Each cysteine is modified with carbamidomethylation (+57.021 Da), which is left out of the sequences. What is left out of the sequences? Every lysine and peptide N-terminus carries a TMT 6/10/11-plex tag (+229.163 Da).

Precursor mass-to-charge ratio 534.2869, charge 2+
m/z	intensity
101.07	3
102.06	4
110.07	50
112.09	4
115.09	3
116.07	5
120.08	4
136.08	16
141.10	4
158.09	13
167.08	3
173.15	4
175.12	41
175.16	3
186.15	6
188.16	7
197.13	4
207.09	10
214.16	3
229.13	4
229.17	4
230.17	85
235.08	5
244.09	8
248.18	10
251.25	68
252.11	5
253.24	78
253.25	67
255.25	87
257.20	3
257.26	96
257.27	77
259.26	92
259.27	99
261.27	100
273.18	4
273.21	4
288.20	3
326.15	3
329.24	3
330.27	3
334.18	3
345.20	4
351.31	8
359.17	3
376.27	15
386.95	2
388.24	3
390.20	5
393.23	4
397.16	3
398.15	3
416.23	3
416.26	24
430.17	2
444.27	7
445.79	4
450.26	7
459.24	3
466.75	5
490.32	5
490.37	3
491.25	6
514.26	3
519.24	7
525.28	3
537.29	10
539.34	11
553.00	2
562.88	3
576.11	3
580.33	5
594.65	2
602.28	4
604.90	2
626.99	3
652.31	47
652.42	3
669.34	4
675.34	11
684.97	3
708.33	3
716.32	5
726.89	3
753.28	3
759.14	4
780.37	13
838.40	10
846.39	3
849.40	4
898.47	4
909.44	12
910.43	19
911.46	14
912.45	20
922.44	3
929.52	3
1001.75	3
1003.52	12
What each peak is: 175.12 [y1 +R]; 288.20 [y2 +I]; 416.26 [y3 +Q]; 675.34 [y6 +GSD]; 393.23 [b1 +Y]; 450.26 [b2 +G]; 537.29 [b3 +S]; 652.31 [b4 +D]; 780.37 [b5 +Q]; 158.09 [y1-NH3]; 514.26 [y4-NH3]; 525.28 [parent-H2O^2]; 101.07 [imm(Q)]; 112.09 [imm(R-NH3)]; 136.08 [imm(Y)]; 230.17 [tag ion]
Proposed peptide: YGSDQIR
Assignment confidence: 0.90
Modified residues: only the fixed ones
Mass error: -1.7 ppm
Share of listed intensity explained: 19%
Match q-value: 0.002
Neutral mass: 1066.559 Da
Order taken from the database: none

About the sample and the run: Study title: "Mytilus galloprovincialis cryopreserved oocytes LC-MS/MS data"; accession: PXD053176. The sample originates from Mytilus galloprovincialis. Sample conditions: material: oocytes; multiplexed conditions: seawater control, DMSO 1.5 M, ethylene glycol 1.5 M, each cryoprotectant with flash freezing or monitored slow freezing; fraction: 3. Proteins were digested with trypsin. MS/MS acquired on LTQ Orbitrap Elite.